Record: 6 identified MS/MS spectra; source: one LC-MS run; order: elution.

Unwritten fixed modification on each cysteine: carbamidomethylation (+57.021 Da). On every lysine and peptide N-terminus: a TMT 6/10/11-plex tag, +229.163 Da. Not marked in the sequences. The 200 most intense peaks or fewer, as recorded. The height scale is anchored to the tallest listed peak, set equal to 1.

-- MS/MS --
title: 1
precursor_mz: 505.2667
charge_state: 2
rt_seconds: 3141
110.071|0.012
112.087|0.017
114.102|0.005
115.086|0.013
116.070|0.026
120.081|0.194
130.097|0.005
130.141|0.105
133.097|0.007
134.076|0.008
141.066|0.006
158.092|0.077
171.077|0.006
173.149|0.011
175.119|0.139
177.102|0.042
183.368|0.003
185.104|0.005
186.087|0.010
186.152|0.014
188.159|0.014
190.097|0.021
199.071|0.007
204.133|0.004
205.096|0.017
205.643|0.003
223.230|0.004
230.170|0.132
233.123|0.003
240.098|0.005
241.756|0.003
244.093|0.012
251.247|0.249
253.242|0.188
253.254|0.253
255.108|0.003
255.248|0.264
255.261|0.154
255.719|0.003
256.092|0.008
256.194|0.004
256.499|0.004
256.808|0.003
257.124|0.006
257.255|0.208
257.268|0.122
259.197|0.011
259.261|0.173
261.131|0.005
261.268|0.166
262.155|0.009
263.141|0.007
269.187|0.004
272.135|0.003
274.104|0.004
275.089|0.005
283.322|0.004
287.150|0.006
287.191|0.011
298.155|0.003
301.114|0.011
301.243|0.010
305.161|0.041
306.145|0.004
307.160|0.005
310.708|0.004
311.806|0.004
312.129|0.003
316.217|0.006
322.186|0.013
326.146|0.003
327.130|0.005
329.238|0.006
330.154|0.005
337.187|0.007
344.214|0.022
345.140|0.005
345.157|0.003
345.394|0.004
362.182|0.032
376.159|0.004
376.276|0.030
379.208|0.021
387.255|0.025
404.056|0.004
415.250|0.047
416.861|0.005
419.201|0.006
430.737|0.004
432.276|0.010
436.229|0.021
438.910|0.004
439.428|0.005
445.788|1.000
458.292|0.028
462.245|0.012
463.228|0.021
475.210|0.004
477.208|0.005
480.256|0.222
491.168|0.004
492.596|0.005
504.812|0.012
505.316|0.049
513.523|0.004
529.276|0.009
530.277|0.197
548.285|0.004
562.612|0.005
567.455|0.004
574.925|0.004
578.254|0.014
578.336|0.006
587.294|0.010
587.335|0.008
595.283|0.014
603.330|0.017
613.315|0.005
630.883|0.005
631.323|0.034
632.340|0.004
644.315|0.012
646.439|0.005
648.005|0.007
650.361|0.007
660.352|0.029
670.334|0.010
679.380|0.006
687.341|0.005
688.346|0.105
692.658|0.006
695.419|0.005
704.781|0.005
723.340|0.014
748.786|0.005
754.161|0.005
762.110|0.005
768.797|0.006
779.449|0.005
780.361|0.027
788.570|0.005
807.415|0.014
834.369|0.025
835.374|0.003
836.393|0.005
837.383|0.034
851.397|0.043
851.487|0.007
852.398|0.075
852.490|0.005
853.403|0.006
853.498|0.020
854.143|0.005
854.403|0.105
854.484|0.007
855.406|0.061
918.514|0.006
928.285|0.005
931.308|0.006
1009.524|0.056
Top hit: GGADTGFR
ID confidence: 0.99
Taxon: Mytilus galloprovincialis; Neutral mass: 1008.519 Da; Order taken from the database: none
Assignments: 112.087 [Imm-R-NH3] | 120.081 [Imm-F] | 130.141 [reporter ion] | 158.092 [y1-NH3] | 175.119 [y1] | 230.170 [tag ion] | 244.093 [GAD internal] | 256.092 [DTG-H2O internal] | 259.197 [a1] | 274.104 [DTG internal] | 287.191 [b1] | 305.161 [y2-NH3] | 306.145 [TGF internal] | 316.217 [a2] | 322.186 [y2] | 344.214 [b2] | 345.140 [GADT internal] | 379.208 [y3] | 387.255 [a3] | 415.250 [b3] | 462.245 [y4-H2O] | 463.228 [y4-NH3] | 480.256 [y4] | 530.277 [b4] | 578.254 [y5-NH3] | 595.283 [y5] | 603.330 [a5] | 613.315 [b5-H2O] | 631.323 [b5] | 660.352 [a6] | 670.334 [b6-H2O] | 688.346 [b6] | 723.340 [y7] | 1009.524 [precursor]

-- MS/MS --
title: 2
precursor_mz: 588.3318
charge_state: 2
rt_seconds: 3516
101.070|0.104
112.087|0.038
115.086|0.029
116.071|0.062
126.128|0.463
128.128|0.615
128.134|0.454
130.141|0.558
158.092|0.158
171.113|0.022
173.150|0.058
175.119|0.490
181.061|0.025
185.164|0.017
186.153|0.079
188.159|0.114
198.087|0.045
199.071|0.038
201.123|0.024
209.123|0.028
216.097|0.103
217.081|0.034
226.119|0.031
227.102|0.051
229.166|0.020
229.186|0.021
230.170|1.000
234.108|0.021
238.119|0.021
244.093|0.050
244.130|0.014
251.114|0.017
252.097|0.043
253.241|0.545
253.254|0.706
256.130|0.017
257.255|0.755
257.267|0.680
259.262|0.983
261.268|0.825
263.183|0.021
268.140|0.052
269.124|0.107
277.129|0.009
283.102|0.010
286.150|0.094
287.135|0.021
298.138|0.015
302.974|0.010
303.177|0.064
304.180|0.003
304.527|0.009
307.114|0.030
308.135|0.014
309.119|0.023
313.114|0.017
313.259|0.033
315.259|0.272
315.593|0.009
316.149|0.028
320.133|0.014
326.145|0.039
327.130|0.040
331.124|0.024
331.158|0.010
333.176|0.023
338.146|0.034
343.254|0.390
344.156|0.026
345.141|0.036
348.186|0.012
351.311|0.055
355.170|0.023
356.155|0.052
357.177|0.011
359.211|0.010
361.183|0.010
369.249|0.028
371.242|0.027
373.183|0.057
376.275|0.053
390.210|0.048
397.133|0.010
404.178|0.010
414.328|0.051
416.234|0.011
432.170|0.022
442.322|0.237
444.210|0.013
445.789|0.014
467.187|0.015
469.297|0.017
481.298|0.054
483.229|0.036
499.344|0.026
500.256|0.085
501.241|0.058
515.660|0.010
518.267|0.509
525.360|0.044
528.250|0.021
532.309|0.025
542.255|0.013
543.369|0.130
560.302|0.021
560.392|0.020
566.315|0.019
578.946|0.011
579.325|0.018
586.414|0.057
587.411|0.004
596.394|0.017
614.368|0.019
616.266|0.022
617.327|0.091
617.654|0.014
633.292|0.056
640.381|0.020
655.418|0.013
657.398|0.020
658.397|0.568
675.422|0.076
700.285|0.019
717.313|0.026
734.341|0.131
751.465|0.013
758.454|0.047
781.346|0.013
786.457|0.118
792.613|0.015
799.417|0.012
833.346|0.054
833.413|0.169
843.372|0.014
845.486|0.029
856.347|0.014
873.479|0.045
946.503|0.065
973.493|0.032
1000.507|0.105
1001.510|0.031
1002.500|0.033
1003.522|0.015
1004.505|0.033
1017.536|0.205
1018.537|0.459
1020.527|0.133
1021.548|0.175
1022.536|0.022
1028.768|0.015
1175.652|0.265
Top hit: LVTDQSQR
ID confidence: 0.99
Taxon: Mytilus galloprovincialis; Neutral mass: 1174.649 Da; Order taken from the database: none
Assignments: 101.070 [Imm-Q] | 112.087 [Imm-R-NH3] | 126.128 [reporter ion] | 128.128 [reporter ion] | 128.134 [reporter ion] | 130.141 [reporter ion] | 158.092 [y1-NH3] | 175.119 [y1] | 230.170 [tag ion] | 286.150 [y2-NH3] | 298.138 [VTD-H2O internal] | 303.177 [y2] | 304.180 [y2 M+1] | 313.114 [DQS-H2O internal] | 315.259 [a1] | 316.149 [VTD internal] | 326.145 [QSQ-H2O internal] | 327.130 [TDQ-H2O internal] | 331.124 [DQS internal] | 343.254 [b1] | 344.156 [QSQ internal] | 345.141 [TDQ internal] | 373.183 [y3-NH3] | 390.210 [y3] | 414.328 [a2] | 432.170 [TDQS internal] | 442.322 [b2] | 444.210 [VTDQ internal] | 500.256 [y4-H2O] | 501.241 [y4-NH3] | 518.267 [y4] | 525.360 [b3-H2O] | 543.369 [b3] | 579.325 [precursor-H2O++] | 616.266 [y5-NH3] | 633.292 [y5] | 640.381 [b4-H2O] | 658.397 [b4] | 717.313 [y6-NH3] | 734.341 [y6] | 786.457 [b5] | 833.413 [y7] | 845.486 [a6] | 873.479 [b6] | 1175.652 [precursor]

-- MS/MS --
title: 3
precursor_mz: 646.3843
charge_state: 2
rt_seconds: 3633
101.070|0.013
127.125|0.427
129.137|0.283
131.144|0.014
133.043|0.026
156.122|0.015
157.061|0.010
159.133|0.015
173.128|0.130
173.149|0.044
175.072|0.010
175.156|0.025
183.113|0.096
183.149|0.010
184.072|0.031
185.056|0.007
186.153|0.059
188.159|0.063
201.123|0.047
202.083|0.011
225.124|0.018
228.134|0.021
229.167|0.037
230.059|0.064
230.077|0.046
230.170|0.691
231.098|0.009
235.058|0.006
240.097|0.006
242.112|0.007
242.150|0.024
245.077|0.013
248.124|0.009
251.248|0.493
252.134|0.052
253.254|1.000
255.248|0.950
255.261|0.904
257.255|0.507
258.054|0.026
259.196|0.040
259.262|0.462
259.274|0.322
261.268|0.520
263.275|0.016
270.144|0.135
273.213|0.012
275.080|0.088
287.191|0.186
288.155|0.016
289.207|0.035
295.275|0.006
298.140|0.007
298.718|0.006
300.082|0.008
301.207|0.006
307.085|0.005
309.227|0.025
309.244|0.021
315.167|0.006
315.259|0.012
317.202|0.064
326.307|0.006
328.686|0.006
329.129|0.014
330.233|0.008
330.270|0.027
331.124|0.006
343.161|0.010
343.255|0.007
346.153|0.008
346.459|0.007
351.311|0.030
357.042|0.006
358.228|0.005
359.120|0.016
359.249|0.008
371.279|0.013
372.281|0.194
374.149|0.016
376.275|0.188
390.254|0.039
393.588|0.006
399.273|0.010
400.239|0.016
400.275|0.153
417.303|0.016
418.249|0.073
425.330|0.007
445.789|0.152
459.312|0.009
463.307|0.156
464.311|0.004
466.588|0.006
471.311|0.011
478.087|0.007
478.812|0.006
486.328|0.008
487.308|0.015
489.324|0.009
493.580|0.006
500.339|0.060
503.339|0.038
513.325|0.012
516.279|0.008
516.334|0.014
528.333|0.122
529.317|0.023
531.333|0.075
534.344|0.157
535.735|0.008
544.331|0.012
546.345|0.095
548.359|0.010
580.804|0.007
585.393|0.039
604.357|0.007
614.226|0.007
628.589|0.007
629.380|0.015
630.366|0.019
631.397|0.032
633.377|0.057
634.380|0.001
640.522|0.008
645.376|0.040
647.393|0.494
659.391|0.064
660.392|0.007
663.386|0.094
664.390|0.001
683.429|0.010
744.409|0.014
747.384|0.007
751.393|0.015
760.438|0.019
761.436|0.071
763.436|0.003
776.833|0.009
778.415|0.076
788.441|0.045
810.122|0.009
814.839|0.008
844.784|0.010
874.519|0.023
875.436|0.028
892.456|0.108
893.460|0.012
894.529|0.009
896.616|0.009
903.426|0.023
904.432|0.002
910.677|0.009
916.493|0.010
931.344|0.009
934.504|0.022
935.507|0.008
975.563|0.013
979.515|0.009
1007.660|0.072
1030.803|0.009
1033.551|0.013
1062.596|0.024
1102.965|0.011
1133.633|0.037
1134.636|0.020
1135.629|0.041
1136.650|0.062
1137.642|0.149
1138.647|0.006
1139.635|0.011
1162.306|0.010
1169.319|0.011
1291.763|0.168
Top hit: STLQEQK
ID confidence: 0.90
Taxon: Mytilus galloprovincialis; Neutral mass: 1290.754 Da; Order taken from the database: none
Assignments: 101.070 [Imm-Q] | 127.125 [reporter ion] | 129.137 [reporter ion] | 131.144 [reporter ion] | 230.170 [tag ion] | 289.207 [a1] | 317.202 [b1] | 359.249 [y1-NH3] | 376.275 [y1] | 390.254 [a2] | 400.239 [b2-H2O] | 418.249 [b2] | 487.308 [y2-NH3] | 503.339 [a3] | 513.325 [b3-H2O] | 531.333 [b3] | 631.397 [a4] | 633.377 [y3] | 634.380 [y3 M+1] | 659.391 [b4] | 660.392 [b4 M+1] | 744.409 [y4-NH3] | 760.438 [a5] | 761.436 [y4] | 788.441 [b5] | 874.519 [y5] | 916.493 [b6] | 975.563 [y6] | 1291.763 [precursor]

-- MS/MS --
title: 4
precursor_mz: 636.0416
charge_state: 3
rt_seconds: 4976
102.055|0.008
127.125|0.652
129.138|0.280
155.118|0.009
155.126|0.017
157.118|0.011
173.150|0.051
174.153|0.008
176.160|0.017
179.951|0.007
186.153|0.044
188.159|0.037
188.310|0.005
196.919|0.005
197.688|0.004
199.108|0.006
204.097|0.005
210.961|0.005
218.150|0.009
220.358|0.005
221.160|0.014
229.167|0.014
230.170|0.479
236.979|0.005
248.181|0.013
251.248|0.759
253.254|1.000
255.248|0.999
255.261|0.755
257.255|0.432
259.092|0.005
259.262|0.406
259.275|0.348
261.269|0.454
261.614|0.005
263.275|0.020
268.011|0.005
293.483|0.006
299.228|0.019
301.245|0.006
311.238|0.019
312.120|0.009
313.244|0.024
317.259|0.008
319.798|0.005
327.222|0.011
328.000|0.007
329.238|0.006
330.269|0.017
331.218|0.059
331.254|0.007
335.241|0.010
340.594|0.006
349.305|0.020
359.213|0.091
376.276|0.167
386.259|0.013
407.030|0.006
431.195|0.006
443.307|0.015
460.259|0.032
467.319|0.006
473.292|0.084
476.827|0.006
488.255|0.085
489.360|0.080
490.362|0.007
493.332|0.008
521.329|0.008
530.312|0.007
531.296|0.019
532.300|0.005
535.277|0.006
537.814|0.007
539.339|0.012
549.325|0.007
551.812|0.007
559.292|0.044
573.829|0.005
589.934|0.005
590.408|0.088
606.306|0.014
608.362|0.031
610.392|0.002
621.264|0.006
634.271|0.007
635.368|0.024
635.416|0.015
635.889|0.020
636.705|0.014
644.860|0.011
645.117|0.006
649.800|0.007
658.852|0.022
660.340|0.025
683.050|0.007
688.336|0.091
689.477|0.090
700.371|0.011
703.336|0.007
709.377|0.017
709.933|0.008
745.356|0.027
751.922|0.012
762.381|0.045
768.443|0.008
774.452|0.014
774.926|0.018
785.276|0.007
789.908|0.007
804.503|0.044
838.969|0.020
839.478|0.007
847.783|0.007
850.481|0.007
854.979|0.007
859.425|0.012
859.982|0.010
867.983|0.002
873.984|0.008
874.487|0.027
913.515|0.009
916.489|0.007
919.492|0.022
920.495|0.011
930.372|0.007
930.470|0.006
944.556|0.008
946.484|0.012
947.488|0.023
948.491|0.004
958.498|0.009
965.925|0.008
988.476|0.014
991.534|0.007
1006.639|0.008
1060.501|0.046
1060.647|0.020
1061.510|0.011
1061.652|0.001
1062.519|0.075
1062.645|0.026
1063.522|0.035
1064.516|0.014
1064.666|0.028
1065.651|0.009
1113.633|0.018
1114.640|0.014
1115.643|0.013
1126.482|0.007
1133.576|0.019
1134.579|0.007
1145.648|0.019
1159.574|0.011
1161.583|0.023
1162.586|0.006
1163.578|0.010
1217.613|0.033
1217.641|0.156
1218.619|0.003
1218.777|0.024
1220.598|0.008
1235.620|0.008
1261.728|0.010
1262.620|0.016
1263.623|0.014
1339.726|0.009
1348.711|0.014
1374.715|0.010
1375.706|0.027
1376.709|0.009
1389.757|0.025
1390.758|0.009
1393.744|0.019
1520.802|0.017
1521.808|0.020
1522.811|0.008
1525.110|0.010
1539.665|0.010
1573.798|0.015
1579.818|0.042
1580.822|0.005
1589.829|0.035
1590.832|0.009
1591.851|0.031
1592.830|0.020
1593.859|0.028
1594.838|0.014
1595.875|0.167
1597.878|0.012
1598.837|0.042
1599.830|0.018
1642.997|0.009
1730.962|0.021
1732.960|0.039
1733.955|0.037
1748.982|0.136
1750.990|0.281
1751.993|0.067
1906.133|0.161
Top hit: EEAEGKDVTLK
ID confidence: 0.90
Taxon: Mytilus galloprovincialis; Neutral mass: 1905.103 Da; Order taken from the database: none
Assignments: 102.055 [Imm-E] | 127.125 [reporter ion] | 129.138 [reporter ion] | 230.170 [tag ion] | 331.218 [a1] | 359.213 [b1] | 376.276 [y1] | 460.259 [a2] | 488.255 [b2] | 489.360 [y2] | 490.362 [y2 M+1] | 531.296 [a3] | 532.300 [a3 M+1] | 551.812 [b6++] | 559.292 [b3] | 590.408 [y3] | 658.852 [b8++] | 660.340 [a4] | 688.336 [b4] | 689.477 [y4] | 700.371 [b9-H2O++] | 709.377 [b9++] | 709.933 [y9++] | 745.356 [b5] | 774.452 [y10++] | 804.503 [y5] | 1217.641 [b7] | 1218.777 [y7]

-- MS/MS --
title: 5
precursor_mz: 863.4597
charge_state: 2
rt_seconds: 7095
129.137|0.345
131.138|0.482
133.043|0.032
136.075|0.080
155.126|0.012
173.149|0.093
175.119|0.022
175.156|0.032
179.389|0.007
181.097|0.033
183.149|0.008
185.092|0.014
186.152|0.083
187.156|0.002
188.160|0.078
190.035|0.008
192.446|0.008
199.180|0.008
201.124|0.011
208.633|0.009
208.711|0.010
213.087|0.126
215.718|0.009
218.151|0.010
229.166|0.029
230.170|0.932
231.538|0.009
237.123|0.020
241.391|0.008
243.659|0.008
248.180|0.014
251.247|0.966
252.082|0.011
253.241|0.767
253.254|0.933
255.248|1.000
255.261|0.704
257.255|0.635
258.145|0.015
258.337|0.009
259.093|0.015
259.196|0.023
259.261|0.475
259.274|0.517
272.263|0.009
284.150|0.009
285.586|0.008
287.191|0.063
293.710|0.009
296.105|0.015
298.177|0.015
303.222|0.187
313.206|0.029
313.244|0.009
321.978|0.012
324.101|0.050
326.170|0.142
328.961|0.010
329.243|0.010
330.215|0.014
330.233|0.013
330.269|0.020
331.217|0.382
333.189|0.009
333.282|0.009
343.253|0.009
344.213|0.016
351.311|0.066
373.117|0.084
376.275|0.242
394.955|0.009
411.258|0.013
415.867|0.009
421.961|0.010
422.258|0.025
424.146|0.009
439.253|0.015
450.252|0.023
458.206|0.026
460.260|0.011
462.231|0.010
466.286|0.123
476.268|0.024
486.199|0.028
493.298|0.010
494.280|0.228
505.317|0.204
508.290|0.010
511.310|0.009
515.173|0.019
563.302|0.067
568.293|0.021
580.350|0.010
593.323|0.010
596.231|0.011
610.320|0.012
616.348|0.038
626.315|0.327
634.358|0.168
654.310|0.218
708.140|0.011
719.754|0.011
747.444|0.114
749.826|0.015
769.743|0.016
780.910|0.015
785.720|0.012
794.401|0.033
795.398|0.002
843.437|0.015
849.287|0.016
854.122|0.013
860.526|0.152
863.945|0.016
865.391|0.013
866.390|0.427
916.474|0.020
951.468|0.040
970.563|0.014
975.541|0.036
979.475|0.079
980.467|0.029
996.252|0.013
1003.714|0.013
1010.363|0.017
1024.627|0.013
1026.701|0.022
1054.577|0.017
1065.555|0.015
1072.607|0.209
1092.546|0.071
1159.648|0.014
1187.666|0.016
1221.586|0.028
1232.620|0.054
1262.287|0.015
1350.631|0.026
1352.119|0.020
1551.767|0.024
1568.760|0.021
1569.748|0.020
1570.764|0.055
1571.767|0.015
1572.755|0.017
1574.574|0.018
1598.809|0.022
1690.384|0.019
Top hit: TYCPDLLEEK
ID confidence: 0.99
Taxon: Mytilus galloprovincialis; Neutral mass: 1724.905 Da; Order taken from the database: P4-D5
Assignments: 129.137 [reporter ion] | 131.138 [reporter ion] | 133.043 [Imm-C(cam)] | 136.075 [Imm-Y] | 230.170 [tag ion] | 303.222 [a1] | 326.170 [PDL internal] | 331.217 [b1] | 373.117 [CPD internal] | 376.275 [y1] | 422.258 [y5-NH3++] | 439.253 [PDLL internal] | 466.286 [a2] | 476.268 [b2-H2O] | 486.199 [CPDL internal] | 494.280 [b2] | 505.317 [y2] | 568.293 [PDLLE internal] | 616.348 [y3-H2O] | 626.315 [a3] | 634.358 [y3] | 654.310 [b3] | 747.444 [y4] | 860.526 [y5] | 866.390 [b5] | 979.475 [b6] | 1072.607 [y7] | 1350.631 [b9]

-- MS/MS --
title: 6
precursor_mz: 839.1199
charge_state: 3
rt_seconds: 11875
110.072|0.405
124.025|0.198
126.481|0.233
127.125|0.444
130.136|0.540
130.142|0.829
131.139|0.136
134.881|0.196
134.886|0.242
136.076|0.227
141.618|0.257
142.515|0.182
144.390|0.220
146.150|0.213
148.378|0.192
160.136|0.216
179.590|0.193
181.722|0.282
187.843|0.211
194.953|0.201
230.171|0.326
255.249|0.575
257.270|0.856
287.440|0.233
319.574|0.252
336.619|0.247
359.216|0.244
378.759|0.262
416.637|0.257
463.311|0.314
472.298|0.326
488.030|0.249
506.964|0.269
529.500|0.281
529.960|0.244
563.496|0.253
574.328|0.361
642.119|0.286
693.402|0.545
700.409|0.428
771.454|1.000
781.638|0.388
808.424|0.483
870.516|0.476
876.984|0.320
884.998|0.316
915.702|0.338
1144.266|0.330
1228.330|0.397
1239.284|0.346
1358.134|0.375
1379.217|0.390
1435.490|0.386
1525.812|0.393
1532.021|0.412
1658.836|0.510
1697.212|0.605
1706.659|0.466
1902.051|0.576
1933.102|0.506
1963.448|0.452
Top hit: EIVEAVNSAESIVHDTESK
ID confidence: 0.90
Taxon: Mytilus galloprovincialis; Neutral mass: 2514.338 Da; Order taken from the database: V3-E4, N7-H14, T16-E17, S18-K19
Assignments: 110.072 [Imm-H] | 127.125 [reporter ion] | 130.136 [reporter ion] | 130.142 [reporter ion] | 131.139 [reporter ion] | 230.171 [tag ion] | 359.216 [b1] | 463.311 [y2] | 472.298 [b2] | 693.402 [y4] | 700.409 [b4] | 771.454 [b5] | 808.424 [y5] | 870.516 [b6]

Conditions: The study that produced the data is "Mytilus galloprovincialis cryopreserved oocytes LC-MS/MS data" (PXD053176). Sample source (organism): Mytilus galloprovincialis. Sample conditions: material: oocytes; multiplexed conditions: seawater control, DMSO 1.5 M, ethylene glycol 1.5 M, each cryoprotectant with flash freezing or monitored slow freezing; fraction: 3. The digestion used trypsin. Instrument used: LTQ Orbitrap Elite.